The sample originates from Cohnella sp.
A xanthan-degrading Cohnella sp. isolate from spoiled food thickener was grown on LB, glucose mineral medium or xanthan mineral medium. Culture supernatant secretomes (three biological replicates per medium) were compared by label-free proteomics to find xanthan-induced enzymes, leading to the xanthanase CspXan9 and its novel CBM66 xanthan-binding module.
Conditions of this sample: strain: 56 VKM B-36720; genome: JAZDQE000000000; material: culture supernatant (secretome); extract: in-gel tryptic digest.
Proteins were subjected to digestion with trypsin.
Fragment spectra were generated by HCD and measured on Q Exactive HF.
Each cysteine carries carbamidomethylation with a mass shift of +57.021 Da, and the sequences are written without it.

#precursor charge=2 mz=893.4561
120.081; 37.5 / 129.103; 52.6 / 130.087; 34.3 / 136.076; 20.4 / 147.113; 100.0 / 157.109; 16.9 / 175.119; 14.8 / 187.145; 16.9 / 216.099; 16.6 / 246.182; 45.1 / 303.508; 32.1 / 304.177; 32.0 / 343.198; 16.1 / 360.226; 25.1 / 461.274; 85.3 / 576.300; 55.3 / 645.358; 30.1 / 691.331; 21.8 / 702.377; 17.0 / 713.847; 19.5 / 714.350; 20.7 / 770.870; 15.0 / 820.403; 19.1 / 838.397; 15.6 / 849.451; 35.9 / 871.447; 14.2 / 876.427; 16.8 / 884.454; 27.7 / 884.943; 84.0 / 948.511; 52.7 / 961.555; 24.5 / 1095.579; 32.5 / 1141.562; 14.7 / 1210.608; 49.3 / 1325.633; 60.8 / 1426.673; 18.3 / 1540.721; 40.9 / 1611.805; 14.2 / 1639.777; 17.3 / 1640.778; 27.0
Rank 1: RFPLMGFVFDDTNVK
ID confidence: confident
Not ruled out: nothing close
Modifications: none | Bonds covered: 11 of 14 | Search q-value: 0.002 | Observed mass: 1784.898 Da | Order not fixed by the main ion series: R1-F2, P3-M5
Fragment assignments: 120.081 -> F immonium, 129.103 -> y1-18, 130.087 -> y1-17, 147.113 -> y1, 216.099 -> internal-TN, 246.182 -> y2, 304.177 -> b2, 343.198 -> y3-17, 360.226 -> y3, 461.274 -> y4, 576.300 -> y5, 645.358 -> b5, 691.331 -> y6, 702.377 -> b6, 713.847 -> b12^2, 714.350 -> b12^2+i, 770.870 -> b13^2, 820.403 -> b14^2, 838.397 -> y7, 849.451 -> b7, 884.454 -> precursor-18^2, 884.943 -> precursor-17^2, 948.511 -> b8, 1095.579 -> b9, 1141.562 -> y10, 1210.608 -> b10, 1325.633 -> b11, 1426.673 -> b12, 1540.721 -> b13, 1611.805 -> y14-18, 1639.777 -> b14, 1640.778 -> b14+i